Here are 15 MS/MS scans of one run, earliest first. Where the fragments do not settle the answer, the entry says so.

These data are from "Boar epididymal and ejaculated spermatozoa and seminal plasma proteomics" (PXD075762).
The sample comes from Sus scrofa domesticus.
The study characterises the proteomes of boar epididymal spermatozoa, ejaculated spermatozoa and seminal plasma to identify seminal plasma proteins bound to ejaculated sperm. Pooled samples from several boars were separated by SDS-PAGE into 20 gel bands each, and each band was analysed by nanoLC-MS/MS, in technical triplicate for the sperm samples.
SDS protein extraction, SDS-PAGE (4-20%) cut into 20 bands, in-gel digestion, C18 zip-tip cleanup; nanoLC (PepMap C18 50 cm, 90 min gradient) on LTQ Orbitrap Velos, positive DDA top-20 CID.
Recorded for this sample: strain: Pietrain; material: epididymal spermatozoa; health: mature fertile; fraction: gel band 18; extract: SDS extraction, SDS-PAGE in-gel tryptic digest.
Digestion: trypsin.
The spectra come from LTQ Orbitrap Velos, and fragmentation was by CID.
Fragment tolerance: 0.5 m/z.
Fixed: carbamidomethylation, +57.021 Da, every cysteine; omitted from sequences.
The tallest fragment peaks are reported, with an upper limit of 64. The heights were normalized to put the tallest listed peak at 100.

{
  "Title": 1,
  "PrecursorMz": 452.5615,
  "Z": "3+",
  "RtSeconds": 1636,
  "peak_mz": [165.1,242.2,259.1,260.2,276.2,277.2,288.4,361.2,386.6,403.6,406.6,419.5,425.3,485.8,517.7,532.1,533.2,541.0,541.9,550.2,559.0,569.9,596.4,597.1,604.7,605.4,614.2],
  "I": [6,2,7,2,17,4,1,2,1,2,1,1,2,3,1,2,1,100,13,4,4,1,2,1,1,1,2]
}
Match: FQPEQATHEIR
Confidence: 0.90
Bond coverage: 1 of 10
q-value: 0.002
Annotation:
* 259.1 = b2-NH3
* 276.2 = b2
* 541.0 = y9 2+

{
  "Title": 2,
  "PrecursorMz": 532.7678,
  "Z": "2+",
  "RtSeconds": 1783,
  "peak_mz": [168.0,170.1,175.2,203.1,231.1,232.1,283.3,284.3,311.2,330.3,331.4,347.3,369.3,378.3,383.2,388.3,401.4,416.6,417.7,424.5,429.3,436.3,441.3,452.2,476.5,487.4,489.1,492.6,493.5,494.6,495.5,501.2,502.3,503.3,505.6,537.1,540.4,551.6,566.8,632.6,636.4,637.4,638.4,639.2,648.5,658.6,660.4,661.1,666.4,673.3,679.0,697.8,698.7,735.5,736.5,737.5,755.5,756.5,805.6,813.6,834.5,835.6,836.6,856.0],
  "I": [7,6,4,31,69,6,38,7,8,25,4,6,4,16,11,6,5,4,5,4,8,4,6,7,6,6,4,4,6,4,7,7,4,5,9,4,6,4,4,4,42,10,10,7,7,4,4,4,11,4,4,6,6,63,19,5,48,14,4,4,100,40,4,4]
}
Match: TEVVCESLK
Confidence: 0.99
Bond coverage: 4 of 8
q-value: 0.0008
Annotation:
* 203.1 = a2
* 231.1 = b2
* 330.3 = b3
* 347.3 = y3
* 429.3 = b4
* 636.4 = y5
* 637.4 = y5 iso1
* 735.5 = y6
* 736.5 = y6 iso1
* 834.5 = y7
* 835.6 = y7 iso1

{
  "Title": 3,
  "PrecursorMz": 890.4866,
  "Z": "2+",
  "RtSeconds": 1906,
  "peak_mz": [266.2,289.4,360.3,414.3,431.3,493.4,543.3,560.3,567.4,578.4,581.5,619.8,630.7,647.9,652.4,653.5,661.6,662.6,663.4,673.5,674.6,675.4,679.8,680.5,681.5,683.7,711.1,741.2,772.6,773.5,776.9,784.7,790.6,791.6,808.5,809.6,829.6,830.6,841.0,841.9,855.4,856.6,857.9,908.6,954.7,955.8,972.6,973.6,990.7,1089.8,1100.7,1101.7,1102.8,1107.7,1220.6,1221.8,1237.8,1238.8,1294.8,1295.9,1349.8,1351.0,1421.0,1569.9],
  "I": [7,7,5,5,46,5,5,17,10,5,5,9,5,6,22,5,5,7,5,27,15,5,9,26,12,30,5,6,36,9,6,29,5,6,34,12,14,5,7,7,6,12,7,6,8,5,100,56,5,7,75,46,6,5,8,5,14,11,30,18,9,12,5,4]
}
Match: VLSDAGHKVTVLEAANR
Confidence: 0.99
Bond coverage: 14 of 16
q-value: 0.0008
Annotation:
* 289.4 = y2
* 360.3 = y3
* 414.3 = y4-NH3
* 431.3 = y4
* 560.3 = y5
* 619.8 = y11 2+
* 647.9 = y12 2+
* 652.4 = a7
* 673.5 = y6
* 674.6 = y6 iso1
* 680.5 = b7
* 681.5 = b7 iso1
* 683.7 = y13 2+
* 741.2 = y14 2+
* 772.6 = y7
* 773.5 = y7 iso1
* 784.7 = y15 2+
* 790.6 = b8-H2O
* 791.6 = b8-NH3
* 808.5 = b8
* 809.6 = b8 iso1
* 841.0 = y16 2+
* 855.4 = y8-H2O
* 856.6 = y8-NH3
* 954.7 = y9-H2O
* 955.8 = y9-H2O iso1
* 972.6 = y9
* 973.6 = y9 iso1
* 990.7 = b10-H2O
* 1089.8 = b11-H2O
* 1100.7 = y10
* 1101.7 = y10 iso1
* 1107.7 = b11
* 1237.8 = y11
* 1238.8 = y11 iso1
* 1294.8 = y12
* 1295.9 = y12 iso1
* 1349.8 = b13

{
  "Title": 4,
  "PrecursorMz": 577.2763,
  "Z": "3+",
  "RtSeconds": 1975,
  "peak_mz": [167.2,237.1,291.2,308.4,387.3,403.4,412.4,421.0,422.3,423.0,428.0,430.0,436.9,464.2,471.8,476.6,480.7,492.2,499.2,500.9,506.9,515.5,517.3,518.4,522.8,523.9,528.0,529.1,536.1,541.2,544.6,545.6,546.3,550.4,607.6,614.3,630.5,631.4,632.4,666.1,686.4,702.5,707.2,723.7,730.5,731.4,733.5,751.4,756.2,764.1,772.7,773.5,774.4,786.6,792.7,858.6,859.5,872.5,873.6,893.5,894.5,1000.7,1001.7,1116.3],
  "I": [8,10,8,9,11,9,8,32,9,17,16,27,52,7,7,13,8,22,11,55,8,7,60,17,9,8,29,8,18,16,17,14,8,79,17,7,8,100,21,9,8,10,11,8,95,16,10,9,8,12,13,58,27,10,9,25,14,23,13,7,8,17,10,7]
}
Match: WRDDEAVQVNPEGSK
Confidence: 0.99
Bond coverage: 9 of 14
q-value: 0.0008
Annotation:
* 291.2 = y3
* 387.3 = b6 2+
* 421.0 = y8-H2O 2+
* 428.0 = b7-H2O 2+
* 430.0 = y8 2+
* 436.9 = b7 2+
* 500.9 = b8 2+
* 517.3 = y5
* 518.4 = y5 iso1
* 550.4 = b9 2+
* 607.6 = b10 2+
* 614.3 = y6-NH3
* 631.4 = y6
* 632.4 = y6 iso1
* 702.5 = b5
* 730.5 = y7
* 731.4 = y7 iso1
* 772.7 = y14 2+
* 773.5 = b6
* 774.4 = b6 iso1
* 792.7 = b14 2+
* 858.6 = y8
* 859.5 = y8 iso1
* 872.5 = b7
* 873.6 = b7 iso1
* 1000.7 = b8
* 1001.7 = b8 iso1

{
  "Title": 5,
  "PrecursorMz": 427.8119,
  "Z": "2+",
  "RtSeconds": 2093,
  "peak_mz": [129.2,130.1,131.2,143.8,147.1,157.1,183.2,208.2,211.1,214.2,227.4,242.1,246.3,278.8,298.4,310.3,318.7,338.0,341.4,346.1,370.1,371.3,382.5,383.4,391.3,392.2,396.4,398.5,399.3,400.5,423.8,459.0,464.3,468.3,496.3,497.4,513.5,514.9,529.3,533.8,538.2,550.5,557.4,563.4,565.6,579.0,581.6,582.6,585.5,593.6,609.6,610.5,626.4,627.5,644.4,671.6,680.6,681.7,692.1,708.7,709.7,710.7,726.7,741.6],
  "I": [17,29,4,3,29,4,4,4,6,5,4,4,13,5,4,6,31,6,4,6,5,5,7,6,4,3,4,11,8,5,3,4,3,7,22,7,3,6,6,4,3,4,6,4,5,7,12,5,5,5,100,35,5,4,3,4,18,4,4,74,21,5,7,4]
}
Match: LLRLLVK
Confidence: 0.50
Other candidates: RIILLVK (0.35)
Different peptides fit this precursor.
Annotation (first sequence):
* 129.2 = y1-H2O
* 130.1 = y1-NH3
* 147.1 = y1
* 246.3 = y2
* 496.3 = b4
* 497.4 = b4 iso1
* 581.6 = a5
* 609.6 = b5
* 610.5 = b5 iso1
* 680.6 = a6
* 708.7 = b6
* 709.7 = b6 iso1
* 741.6 = y6

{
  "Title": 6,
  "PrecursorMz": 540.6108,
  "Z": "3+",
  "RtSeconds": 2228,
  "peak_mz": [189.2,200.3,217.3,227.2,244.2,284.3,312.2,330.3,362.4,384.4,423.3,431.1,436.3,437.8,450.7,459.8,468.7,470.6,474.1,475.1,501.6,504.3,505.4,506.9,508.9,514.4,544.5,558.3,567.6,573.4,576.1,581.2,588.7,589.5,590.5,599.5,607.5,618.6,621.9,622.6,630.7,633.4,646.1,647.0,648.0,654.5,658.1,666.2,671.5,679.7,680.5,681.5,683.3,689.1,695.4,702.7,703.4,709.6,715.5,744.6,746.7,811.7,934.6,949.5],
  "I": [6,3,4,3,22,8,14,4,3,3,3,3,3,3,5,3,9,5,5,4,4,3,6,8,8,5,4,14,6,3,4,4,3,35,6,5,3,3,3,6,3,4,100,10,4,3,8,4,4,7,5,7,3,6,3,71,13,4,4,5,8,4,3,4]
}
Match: DTIICAM[+15.9949]KIAQDPK
Confidence: 0.99
Bond coverage: 6 of 13
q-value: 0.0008
Annotation:
* 189.2 = a2
* 244.2 = y2
* 312.2 = b3-H2O
* 468.7 = y12 3+
* 558.3 = y5
* 589.5 = y10 2+
* 646.1 = y11 2+
* 671.5 = y6
* 702.7 = y12 2+
* 949.5 = b8

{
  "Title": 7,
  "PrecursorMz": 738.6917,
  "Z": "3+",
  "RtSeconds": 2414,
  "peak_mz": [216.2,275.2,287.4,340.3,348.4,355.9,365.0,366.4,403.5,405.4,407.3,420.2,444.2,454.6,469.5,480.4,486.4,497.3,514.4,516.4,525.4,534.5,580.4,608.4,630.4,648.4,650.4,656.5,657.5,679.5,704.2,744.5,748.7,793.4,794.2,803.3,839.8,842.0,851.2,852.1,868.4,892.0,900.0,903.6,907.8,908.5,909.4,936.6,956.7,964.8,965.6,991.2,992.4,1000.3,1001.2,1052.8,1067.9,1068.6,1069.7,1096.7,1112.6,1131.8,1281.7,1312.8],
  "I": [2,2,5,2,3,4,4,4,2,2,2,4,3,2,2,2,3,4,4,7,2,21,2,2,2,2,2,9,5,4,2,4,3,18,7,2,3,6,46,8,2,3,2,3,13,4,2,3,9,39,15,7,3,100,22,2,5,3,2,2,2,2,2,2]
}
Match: SQANLDNCPFPNQPDLQKK
Confidence: 0.99
Bond coverage: 11 of 18
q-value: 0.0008
Annotation:
* 216.2 = b2
* 275.2 = y2
* 287.4 = b3
* 365.0 = y6 2+
* 403.5 = y3
* 497.3 = b5-NH3
* 514.4 = b5
* 516.4 = y4
* 534.5 = y9 2+
* 656.5 = y11 2+
* 793.4 = y13 2+
* 851.2 = y14 2+
* 903.6 = b8
* 907.8 = y15 2+
* 964.8 = y16 2+
* 1000.3 = y17 2+
* 1067.9 = y9

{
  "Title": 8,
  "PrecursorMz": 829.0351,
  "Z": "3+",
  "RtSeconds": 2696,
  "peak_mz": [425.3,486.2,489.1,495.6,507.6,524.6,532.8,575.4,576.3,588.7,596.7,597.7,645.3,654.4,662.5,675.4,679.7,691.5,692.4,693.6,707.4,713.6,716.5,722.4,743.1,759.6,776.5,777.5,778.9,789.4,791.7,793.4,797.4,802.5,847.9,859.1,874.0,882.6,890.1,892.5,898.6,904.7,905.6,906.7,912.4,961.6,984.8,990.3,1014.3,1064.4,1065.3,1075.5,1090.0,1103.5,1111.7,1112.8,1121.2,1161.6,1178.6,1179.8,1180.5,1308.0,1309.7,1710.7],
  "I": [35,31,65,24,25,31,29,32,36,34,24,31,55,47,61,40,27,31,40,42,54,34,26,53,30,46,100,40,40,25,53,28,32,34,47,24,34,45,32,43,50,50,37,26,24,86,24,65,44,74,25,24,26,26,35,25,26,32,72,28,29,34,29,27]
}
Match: unassigned

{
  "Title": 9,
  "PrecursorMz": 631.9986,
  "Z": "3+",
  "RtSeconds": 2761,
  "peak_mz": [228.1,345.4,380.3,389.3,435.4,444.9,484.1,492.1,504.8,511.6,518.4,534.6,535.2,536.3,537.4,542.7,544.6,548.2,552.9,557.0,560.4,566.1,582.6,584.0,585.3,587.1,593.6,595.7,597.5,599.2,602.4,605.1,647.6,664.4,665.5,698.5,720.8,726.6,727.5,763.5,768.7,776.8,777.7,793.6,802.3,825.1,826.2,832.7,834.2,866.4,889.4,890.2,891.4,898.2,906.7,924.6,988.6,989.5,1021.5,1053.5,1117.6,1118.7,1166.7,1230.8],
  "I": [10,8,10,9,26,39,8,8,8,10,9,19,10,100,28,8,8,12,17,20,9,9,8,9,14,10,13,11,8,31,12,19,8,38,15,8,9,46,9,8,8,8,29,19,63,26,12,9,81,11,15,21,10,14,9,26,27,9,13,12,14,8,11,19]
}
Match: VQNIRDM[+15.9949]DELKTFLR
Confidence: 0.99
Bond coverage: 9 of 14
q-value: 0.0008
Annotation:
* 435.4 = y3
* 444.9 = y7-H2O 2+
* 511.6 = y8 2+
* 518.4 = y4-H2O or y12 3+
* 536.3 = y4 or b13 3+
* 585.3 = y9 2+
* 599.2 = y14 3+
* 647.6 = y5-NH3
* 664.4 = y5
* 665.5 = y5 iso1
* 698.5 = a6
* 720.8 = y11 2+
* 726.6 = b6
* 727.5 = b6 iso1
* 777.7 = y6
* 834.2 = y13 2+
* 898.2 = y14 2+
* 906.7 = y7
* 988.6 = b8
* 989.5 = b8 iso1
* 1117.6 = b9
* 1118.7 = b9 iso1
* 1230.8 = b10

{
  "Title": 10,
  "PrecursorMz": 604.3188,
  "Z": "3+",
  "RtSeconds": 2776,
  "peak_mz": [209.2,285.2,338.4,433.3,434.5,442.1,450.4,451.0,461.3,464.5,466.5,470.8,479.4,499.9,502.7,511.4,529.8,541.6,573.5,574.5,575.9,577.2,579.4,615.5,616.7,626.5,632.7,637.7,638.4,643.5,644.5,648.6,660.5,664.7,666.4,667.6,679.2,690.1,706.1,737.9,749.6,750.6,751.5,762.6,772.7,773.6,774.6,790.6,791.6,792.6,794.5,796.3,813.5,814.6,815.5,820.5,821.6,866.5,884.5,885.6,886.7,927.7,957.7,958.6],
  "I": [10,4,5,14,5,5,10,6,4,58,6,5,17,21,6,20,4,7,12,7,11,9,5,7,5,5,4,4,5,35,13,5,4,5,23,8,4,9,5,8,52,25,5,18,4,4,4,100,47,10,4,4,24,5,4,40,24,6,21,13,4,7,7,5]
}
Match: RIYPLFHAM[+15.9949]SLQYR
Confidence: 0.99
Bond coverage: 9 of 13
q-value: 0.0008
Annotation:
* 338.4 = y2
* 433.3 = b3
* 434.5 = b3 iso1
* 464.5 = b7 2+
* 466.5 = y3
* 499.9 = b8 2+
* 511.4 = y8 2+
* 573.5 = b9 2+
* 575.9 = y9-H2O 2+
* 579.4 = y4
* 615.5 = a5
* 643.5 = b5
* 644.5 = b5 iso1
* 666.4 = y5
* 690.1 = y11 2+
* 762.6 = y12-H2O 2+ or a6
* 790.6 = b6
* 791.6 = b6 iso1
* 813.5 = y6
* 814.6 = y6 iso1
* 866.5 = y7-H2O
* 884.5 = y7
* 885.6 = y7 iso1
* 927.7 = b7

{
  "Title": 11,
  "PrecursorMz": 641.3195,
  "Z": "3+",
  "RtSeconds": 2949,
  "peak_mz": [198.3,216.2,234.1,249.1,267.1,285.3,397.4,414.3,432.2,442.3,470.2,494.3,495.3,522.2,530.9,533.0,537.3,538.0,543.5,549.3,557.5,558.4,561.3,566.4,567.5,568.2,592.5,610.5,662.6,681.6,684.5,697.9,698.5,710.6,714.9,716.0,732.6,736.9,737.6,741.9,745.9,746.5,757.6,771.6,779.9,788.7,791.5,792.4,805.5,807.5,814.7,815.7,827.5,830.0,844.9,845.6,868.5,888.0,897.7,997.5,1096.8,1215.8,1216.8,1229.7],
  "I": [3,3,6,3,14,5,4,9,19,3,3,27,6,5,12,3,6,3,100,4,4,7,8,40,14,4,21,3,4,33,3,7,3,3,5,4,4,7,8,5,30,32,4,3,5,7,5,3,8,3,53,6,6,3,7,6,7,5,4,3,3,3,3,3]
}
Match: FFHETEAPRPTDFLSK
Confidence: 0.99
Bond coverage: 10 of 15
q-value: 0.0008
Annotation:
* 216.2 = y2-H2O
* 234.1 = y2
* 267.1 = a2
* 414.3 = b3-H2O
* 432.2 = b3
* 494.3 = y4
* 495.3 = y4 iso1
* 530.9 = y9 2+
* 543.5 = y14 3+
* 561.3 = b4
* 566.4 = y10 2+
* 592.5 = y15 3+
* 681.6 = y12 2+
* 710.6 = y6
* 714.9 = b12 2+
* 745.9 = y13 2+
* 791.5 = b6
* 792.4 = b6 iso1
* 807.5 = y7
* 814.7 = y14 2+
* 844.9 = b14 2+
* 888.0 = y15 2+

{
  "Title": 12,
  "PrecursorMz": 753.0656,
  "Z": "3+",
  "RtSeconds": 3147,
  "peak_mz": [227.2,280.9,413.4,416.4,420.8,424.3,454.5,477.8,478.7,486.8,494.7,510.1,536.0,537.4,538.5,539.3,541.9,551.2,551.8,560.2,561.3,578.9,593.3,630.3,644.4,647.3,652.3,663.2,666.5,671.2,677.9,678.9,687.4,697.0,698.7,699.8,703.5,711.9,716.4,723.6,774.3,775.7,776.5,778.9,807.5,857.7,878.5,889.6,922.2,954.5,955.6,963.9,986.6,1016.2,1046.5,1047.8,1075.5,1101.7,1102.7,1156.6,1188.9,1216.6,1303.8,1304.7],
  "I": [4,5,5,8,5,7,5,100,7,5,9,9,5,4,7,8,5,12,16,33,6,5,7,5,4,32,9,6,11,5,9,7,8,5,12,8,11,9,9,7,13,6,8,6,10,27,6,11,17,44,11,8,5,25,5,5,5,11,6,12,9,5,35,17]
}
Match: ILPEEHAVLVSDPPLSPSSNR
Confidence: 0.90
Bond coverage: 8 of 20
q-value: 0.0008
Annotation:
* 227.2 = b2
* 280.9 = y5 2+
* 477.8 = y9 2+
* 551.2 = b10 2+
* 560.2 = y5
* 561.3 = y5 iso1
* 578.9 = y11 2+
* 630.3 = y6-NH3
* 647.3 = y6
* 652.3 = b12 2+
* 677.9 = y19 3+
* 857.7 = y8
* 889.6 = b8
* 954.5 = y9
* 955.6 = y9 iso1
* 1016.2 = y19 2+
* 1101.7 = b10
* 1102.7 = b10 iso1
* 1156.6 = y11
* 1188.9 = b11
* 1303.8 = b12
* 1304.7 = b12 iso1

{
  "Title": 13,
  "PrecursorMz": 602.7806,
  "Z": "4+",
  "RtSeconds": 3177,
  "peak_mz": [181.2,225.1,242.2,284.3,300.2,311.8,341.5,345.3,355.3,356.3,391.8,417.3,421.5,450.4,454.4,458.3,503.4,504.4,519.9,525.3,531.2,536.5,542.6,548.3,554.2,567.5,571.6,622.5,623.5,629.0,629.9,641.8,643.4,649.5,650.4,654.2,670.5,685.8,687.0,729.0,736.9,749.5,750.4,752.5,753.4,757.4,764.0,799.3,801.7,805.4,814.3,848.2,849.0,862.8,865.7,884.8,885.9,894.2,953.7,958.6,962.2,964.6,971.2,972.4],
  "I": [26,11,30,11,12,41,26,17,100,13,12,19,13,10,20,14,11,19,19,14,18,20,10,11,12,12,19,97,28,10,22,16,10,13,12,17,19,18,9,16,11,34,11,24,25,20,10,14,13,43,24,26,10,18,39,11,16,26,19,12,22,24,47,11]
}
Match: not identified

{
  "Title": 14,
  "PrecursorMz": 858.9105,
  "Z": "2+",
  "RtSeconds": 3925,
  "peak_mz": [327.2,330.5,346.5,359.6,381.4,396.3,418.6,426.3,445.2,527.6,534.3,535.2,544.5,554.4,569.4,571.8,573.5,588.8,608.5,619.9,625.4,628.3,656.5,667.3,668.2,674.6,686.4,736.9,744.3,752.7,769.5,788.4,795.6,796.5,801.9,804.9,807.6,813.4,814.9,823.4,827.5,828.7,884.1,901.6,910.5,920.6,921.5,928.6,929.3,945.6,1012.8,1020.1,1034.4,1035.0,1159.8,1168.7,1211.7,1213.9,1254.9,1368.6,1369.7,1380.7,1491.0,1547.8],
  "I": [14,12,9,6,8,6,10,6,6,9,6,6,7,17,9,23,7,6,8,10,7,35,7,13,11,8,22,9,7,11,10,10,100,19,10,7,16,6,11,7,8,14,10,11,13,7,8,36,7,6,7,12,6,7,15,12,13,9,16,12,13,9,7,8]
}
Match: no confident match

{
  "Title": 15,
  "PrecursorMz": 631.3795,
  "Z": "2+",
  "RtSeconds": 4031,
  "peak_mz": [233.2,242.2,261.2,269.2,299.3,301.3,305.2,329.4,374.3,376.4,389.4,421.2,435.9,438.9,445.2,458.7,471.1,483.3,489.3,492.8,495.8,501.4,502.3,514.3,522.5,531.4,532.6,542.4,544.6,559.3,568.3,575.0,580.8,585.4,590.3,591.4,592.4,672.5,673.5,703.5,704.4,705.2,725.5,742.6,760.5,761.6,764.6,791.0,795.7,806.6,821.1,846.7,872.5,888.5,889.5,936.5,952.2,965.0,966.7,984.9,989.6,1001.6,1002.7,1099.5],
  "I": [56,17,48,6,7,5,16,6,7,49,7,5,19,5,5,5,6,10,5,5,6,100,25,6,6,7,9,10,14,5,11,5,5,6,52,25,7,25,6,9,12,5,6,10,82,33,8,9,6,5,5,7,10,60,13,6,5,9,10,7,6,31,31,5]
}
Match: LFLQGITLAGTK
Confidence: 0.99
Bond coverage: 9 of 11
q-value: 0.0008
Annotation:
* 233.2 = a2
* 261.2 = b2
* 305.2 = y3
* 374.3 = b3
* 376.4 = y4
* 435.9 = y9-H2O 2+
* 489.3 = y5
* 501.4 = y10 2+
* 502.3 = b4
* 531.4 = a5
* 542.4 = b5-NH3
* 559.3 = b5
* 575.0 = y11 2+
* 590.3 = y6
* 591.4 = y6 iso1
* 672.5 = b6
* 673.5 = b6 iso1
* 703.5 = y7
* 760.5 = y8
* 761.6 = y8 iso1
* 888.5 = y9
* 889.5 = y9 iso1
* 1001.6 = y10